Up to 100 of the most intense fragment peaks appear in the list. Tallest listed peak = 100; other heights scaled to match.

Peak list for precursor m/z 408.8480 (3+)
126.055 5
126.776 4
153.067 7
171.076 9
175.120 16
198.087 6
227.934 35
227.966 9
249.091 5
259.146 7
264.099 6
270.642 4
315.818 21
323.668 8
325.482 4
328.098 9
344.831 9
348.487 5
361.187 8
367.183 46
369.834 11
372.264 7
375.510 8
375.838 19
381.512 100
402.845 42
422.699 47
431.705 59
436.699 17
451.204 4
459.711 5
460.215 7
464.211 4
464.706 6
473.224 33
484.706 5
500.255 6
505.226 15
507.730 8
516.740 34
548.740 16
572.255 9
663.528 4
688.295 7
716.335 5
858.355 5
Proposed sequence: QSM[Oxidation]ESERADR [secure]
Mods: oxidation on M3
Formula: C45H77N17O21S
Error: +1.7 ppm
Intensity explained: 49%
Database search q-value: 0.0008
Order not shown by the fragments: A8-D9
Annotation: [(175.120, "y1 +R"), (361.187, "y3 +AD"), (259.146, "y4^2 +R"), (323.668, "y5^2 +E"), (367.183, "y6^2 +S"), (431.705, "y7^2 +E"), (505.226, "y8^2 +M[Oxidation]"), (548.740, "y9^2 +S"), (500.255, "y4-NH3"), (716.335, "y6-NH3"), (422.699, "y7-H2O^2"), (473.224, "y8-CH4SO^2"), (516.740, "y9-CH4SO^2"), (198.087, "b2-H2O"), (402.845, "prec-H2O^3")]

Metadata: Species listed for the study: Mus musculus and Heterocephalus glaber. Conditions of this sample: extract: in-gel tryptic digest. Proteolysis was carried out with trypsin. Acquisition: HCD on Orbitrap Exploris 480.